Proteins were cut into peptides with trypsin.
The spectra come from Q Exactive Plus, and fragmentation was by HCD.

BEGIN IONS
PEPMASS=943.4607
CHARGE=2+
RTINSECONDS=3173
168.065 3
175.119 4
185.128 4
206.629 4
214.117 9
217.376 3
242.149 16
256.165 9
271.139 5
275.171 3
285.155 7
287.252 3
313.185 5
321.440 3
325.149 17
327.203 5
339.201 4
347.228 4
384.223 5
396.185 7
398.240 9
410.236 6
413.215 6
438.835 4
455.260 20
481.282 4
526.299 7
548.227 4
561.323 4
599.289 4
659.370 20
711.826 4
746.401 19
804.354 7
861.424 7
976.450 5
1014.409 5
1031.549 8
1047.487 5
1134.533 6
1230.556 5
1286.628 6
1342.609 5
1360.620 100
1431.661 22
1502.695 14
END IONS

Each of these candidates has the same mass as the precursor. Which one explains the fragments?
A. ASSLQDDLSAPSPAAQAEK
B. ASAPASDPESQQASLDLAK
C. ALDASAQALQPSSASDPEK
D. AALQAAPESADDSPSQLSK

Choose D, AALQAAPESADDSPSQLSK. Ion matches (b and y): 0 for A, 0 for B, 1 for C and 14 for D.

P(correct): 0.99
Ion assignments: 185.128 = internal-AL, 242.149 = internal-LQ, 256.165 = b3, 271.139 = internal-QAA, 313.185 = internal-ALQ, 347.228 = y3, 384.223 = b4, 455.260 = b5, 526.299 = b6, 659.370 = y6, 746.401 = y7, 861.424 = y8, 976.450 = y9, 1047.487 = y10, 1134.533 = y11, 1342.609 = y13-H2O, 1360.620 = y13, 1431.661 = y14, 1502.695 = y15